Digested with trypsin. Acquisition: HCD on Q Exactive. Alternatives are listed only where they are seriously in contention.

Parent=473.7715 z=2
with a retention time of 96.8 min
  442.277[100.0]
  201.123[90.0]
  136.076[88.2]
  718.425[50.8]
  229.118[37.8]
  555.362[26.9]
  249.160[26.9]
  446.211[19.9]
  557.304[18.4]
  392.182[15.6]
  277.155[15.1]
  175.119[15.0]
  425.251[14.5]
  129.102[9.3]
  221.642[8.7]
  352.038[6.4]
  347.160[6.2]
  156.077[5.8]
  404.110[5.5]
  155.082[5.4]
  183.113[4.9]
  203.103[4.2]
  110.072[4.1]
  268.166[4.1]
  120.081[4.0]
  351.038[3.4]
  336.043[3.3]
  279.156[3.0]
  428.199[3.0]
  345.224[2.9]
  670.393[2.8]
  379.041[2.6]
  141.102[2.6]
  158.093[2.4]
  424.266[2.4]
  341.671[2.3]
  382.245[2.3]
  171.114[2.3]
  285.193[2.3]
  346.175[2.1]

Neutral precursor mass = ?
The expression (m/z − 1.00728) × 2 evaluates to 945.528 Da.

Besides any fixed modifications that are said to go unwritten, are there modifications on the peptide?
None to report.

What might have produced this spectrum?
1) DLYIPGLR | 99%

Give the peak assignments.
442.277 (y4); 201.123 (a2); 136.076 (Y immonium); 718.425 (y6); 229.118 (b2); 555.362 (y5); 249.160 (int(LY-CO)); 392.182 (b3); 277.155 (int(LY)); 175.119 (y1); 425.251 (y4-NH3); 221.642 (y4++); 155.082 (int(PG)); 268.166 (int(IPG)); 345.224 (y3); 158.093 (y1-NH3); 424.266 (y4-H2O); 171.114 (int(GL))

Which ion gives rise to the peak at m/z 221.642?
m/z 221.642 represents y4++, namely the last 4 residues (PGLR), charge 2+.

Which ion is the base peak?
The annotation at m/z 442.277 is y4, which stands for the last 4 residues (PGLR), charge 1+.

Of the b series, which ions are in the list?
b2 and b3.